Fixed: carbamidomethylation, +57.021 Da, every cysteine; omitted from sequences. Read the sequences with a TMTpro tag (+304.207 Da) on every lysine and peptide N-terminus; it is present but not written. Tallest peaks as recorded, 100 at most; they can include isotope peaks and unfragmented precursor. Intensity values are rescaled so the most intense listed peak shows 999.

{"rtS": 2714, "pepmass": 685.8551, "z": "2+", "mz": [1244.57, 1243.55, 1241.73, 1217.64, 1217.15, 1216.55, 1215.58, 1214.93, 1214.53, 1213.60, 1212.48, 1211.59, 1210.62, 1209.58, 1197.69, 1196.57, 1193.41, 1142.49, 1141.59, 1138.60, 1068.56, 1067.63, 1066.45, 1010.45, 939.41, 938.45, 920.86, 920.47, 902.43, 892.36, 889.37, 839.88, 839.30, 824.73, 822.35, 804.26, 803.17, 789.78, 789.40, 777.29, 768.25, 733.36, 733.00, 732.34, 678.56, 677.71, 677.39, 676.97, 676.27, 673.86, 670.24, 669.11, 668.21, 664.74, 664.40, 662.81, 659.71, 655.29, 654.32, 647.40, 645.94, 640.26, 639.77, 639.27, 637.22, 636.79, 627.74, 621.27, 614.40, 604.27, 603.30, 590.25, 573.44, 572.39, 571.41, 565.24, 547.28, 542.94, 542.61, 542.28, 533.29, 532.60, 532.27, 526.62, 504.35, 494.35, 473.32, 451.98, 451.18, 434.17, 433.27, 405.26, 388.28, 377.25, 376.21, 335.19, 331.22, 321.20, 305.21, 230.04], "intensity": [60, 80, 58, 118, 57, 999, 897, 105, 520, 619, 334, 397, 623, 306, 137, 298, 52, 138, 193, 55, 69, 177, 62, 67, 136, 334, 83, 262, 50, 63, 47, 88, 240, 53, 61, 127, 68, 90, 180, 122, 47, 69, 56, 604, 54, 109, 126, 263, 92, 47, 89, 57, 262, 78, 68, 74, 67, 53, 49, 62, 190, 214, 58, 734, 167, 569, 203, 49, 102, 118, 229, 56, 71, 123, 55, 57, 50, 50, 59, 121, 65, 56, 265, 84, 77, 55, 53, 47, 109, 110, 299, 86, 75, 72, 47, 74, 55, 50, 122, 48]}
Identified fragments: y3 +FER = 451.18, y5 +GM = 639.27, y6 +E = 768.25, y7 +A = 839.30, y8 +V = 938.45, b1 +Q = 433.27, b2 +V = 532.27, b3 +A = 603.30, b4 +E = 732.34, b5 +G = 789.40, b6 +M = 920.47, b7 +F = 1067.63, b8 +E = 1196.57, y4-NH3 = 565.24, y5-H2O = 621.27, y7-NH3 = 822.35, b6-H2O = 902.43, a1 = 405.26, a2 = 504.35, p-H2O++ = 676.97, b3 isotope = 604.27, y8 isotope = 939.41, b7 isotope = 1068.56, b8 isotope = 1197.69
Proposed sequence: QVAEGMFER
Confidence: 99%
Modifications: only the fixed ones | Chemical formula: C53[13C]7H96N14[15N]2O18S | Theoretical neutral mass: 1369.6985 Da | Precursor mass error: -2.1 ppm | Share of listed intensity explained: 31% | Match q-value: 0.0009 | Source protein: Nuclear GTPase SLIP-GC (NUGGC, Q68CJ6) | Location: 697-705 | Taxon: Homo sapiens | Residues whose order the peaks leave open: none

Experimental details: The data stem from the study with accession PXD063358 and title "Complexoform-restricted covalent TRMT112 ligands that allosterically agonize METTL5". Organism: Homo sapiens. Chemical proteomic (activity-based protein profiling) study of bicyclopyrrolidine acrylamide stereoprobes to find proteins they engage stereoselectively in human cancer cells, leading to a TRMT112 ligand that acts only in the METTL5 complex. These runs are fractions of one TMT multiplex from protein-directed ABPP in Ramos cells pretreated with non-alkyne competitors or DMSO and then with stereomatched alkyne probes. Sample conditions: strain: Ramos; material: cells; extract: streptavidin enrichment of probe-labelled proteins (protein-directed ABPP); method: TMT multiplex, MS3, Orbitrap; multiplexed conditions: DMSO or competitors FWG-1A, FWG-1B, FWG-2A, FWG-2B (50 µM, 3 h) followed by alkyne probes FWG-3A, FWG-3B, FWG-4A, FWG-4B (10 µM, 1 h); fraction: 05. Proteins were cut into peptides with trypsin. Acquired with CID fragmentation. Low-resolution MS/MS; allow 0.5 m/z on fragment masses.